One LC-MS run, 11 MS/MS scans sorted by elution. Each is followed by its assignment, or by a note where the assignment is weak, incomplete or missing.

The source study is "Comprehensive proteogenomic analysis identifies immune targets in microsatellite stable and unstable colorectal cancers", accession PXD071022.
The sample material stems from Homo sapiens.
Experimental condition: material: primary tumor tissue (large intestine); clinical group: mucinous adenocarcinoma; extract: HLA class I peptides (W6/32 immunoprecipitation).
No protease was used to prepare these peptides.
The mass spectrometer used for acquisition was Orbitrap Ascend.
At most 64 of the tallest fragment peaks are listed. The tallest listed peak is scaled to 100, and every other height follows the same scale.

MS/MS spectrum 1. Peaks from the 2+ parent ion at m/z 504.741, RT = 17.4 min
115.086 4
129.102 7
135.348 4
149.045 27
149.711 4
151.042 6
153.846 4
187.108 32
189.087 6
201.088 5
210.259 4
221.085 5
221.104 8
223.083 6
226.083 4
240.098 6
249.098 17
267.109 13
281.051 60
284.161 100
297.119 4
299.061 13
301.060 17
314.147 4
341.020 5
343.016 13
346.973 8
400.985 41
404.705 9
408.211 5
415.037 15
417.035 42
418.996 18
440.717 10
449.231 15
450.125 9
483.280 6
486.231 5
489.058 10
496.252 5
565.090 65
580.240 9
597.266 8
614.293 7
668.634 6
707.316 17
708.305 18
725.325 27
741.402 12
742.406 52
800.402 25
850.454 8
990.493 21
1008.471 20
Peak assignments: none made
Top hit: unknown

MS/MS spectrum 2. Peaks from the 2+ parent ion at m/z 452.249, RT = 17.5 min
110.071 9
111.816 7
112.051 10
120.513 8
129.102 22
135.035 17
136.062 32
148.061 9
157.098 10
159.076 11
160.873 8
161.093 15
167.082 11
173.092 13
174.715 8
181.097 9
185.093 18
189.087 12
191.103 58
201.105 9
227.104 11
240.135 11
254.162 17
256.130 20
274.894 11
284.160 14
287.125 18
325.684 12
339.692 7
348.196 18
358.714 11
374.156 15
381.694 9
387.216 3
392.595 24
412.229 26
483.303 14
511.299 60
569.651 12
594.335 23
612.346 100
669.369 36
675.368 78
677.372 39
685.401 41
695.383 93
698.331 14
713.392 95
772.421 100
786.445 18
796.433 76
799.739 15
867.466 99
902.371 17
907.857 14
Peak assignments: 191.10 -> y2, 254.16 -> b2, 412.23 -> b4, 511.30 -> b5, 612.35 -> b6, 713.39 -> b7, 173.09 -> y2-H2O, 594.34 -> b6-H2O, 695.38 -> b7-H2O, 348.20 -> b7-H2O++, 796.43 -> b8-H2O, 483.30 -> a5, 685.40 -> a7, 256.13 -> internal PSA
Top hit: RPSAVTTTA
Est. probability: 0.90
PTMs: none; Chemical formula: C37H66N12O14; Calculated monoisotopic mass: 902.4821 Da; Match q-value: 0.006; Taxon: Homo sapiens

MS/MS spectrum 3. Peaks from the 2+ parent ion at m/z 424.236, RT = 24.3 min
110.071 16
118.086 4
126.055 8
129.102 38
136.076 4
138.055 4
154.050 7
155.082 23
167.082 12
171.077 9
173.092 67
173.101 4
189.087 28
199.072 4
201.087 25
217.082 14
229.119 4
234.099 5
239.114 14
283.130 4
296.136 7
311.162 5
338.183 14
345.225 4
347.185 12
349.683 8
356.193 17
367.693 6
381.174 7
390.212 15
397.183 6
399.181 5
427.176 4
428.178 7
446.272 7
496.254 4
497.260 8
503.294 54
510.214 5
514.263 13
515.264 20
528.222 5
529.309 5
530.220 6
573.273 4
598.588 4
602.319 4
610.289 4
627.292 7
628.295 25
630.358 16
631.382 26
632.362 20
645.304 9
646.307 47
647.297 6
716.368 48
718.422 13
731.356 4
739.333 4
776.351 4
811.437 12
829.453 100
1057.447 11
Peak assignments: 345.23 -> y3, 446.27 -> y4, 503.29 -> y5, 718.42 -> y7, 217.08 -> b2, 716.37 -> b7, 199.07 -> b2-H2O, 349.68 -> b7-H2O++, 189.09 -> a2
Top hit: ESKGTGRI
Est. probability: 0.98
PTMs: none; Chemical formula: C34H62N12O13; Calculated monoisotopic mass: 846.4559 Da; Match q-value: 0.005; Taxon: Homo sapiens

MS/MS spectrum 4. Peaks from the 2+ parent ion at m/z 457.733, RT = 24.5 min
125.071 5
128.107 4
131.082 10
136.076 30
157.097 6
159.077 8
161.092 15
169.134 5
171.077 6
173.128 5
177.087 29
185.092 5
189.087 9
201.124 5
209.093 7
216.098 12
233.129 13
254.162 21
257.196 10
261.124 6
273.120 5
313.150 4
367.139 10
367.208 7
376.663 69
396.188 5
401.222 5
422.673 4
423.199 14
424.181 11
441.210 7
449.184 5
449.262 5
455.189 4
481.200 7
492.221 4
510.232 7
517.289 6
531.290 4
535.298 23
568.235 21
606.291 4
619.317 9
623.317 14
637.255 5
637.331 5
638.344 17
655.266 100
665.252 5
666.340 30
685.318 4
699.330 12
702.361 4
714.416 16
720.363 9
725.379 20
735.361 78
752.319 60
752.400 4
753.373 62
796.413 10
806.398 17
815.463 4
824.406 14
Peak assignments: none made
Top hit: unassigned

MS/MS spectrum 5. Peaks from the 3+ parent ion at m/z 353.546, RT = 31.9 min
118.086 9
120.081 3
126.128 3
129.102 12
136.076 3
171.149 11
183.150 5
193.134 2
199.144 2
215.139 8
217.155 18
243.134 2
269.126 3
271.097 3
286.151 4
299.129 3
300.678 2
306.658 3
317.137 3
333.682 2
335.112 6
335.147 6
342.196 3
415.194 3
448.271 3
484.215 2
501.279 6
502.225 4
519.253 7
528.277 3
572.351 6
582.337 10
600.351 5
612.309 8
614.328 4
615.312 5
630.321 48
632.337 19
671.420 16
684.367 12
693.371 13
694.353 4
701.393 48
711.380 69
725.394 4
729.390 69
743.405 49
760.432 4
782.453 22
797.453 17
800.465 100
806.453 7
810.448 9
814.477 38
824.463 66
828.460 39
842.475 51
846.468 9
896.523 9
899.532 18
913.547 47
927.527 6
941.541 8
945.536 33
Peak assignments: 118.09 -> y1, 217.16 -> y2, 945.54 -> y8, 243.13 -> b2, 528.28 -> b4, 615.31 -> b5, 743.41 -> b6, 842.48 -> b7, 941.54 -> b8, 199.14 -> y2-H2O, 927.53 -> y8-H2O, 725.39 -> b6-H2O, 824.46 -> b7-H2O, 215.14 -> a2, 814.48 -> a7, 913.55 -> a8, 415.19 -> internal ERE, 501.28 -> internal RESK, 502.23 -> internal ERES
Top hit: LERESKVVV
Est. probability: 0.98
PTMs: none; Chemical formula: C46H83N13O15; Calculated monoisotopic mass: 1057.6132 Da; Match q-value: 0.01; Taxon: Homo sapiens

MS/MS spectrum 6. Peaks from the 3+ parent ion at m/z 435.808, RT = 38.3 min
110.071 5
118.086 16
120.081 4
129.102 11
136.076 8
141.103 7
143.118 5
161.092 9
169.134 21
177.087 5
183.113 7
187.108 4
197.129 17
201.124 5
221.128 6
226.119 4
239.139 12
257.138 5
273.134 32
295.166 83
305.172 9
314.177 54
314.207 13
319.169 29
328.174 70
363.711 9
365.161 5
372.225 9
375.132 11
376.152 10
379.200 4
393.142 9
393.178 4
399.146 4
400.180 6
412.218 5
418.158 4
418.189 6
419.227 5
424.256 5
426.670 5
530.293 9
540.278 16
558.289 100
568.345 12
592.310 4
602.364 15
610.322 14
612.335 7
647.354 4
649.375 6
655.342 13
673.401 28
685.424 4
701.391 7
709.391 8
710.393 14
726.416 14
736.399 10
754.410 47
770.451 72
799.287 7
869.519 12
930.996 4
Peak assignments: none made
Top hit: no reliable match

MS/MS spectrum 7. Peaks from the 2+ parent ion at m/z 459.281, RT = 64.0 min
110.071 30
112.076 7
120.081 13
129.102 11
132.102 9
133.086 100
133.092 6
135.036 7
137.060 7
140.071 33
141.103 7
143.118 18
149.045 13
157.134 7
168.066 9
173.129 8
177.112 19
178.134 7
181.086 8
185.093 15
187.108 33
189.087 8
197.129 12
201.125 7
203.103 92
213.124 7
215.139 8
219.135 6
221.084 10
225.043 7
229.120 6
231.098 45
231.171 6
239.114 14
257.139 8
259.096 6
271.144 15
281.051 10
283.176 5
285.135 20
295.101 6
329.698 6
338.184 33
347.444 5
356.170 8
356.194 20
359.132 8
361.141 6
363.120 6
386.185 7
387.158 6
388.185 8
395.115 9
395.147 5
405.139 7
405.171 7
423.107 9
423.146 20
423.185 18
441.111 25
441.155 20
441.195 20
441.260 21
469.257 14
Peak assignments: none made
Top hit: no peptide assigned

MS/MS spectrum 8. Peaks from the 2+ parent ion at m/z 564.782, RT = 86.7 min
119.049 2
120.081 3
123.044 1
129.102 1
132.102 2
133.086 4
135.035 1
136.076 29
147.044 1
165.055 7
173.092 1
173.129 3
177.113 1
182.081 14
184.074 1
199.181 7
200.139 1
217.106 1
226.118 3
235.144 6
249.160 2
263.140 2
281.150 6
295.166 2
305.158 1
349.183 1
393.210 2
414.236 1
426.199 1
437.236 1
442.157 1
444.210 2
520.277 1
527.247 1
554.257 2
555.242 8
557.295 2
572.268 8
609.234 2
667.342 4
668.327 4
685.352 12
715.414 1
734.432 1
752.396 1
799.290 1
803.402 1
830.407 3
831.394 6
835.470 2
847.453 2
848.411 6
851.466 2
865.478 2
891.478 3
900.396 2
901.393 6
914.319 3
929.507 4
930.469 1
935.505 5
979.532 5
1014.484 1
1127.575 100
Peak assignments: none made
Top hit: unassigned

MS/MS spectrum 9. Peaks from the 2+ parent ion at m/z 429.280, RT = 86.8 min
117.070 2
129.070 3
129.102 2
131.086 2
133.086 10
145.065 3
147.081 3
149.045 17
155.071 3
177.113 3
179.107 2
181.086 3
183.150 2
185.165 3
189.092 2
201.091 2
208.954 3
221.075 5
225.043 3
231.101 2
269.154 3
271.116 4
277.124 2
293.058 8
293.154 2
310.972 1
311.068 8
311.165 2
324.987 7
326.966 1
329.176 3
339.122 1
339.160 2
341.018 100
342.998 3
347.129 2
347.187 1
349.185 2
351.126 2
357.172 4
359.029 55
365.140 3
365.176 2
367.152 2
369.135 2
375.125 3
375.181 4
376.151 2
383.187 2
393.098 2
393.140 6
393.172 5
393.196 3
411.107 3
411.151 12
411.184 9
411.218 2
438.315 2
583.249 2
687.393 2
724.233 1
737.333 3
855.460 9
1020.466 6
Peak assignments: none made
Top hit: not identified

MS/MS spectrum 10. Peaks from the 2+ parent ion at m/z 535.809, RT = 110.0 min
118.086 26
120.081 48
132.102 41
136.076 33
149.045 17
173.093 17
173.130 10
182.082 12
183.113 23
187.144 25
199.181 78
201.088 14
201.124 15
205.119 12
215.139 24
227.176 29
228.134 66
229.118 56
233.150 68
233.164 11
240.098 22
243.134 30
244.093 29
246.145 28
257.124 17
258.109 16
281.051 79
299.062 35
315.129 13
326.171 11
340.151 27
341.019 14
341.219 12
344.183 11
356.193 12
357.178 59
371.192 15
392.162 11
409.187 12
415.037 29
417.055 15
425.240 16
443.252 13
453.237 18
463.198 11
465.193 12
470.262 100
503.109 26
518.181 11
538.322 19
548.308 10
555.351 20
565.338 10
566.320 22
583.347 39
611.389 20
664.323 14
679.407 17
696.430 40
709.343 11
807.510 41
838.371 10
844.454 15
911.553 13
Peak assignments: 118.09 -> y1, 246.15 -> y2, 227.18 -> b2, 341.22 -> b3, 470.26 -> b4, 583.35 -> b5, 696.43 -> b6, 228.13 -> y2-H2O, 229.12 -> y2-NH3, 357.18 -> y3-H2O, 453.24 -> b4-NH3, 565.34 -> b5-H2O, 566.32 -> b5-NH3, 679.41 -> b6-NH3, 199.18 -> a2, 555.35 -> a5, 371.19 -> internal LEQ
Top hit: LLNEILEQV
Est. probability: 0.99
PTMs: none; Chemical formula: C48H83N11O16; Calculated monoisotopic mass: 1069.6019 Da; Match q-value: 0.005; Taxon: Homo sapiens

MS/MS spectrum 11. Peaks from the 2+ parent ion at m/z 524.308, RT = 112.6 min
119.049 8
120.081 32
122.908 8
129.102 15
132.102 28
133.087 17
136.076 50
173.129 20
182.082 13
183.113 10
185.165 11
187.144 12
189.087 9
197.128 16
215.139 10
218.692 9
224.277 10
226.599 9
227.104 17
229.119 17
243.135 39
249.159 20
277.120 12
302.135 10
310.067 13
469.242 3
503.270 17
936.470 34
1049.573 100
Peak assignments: none made
Top hit: none found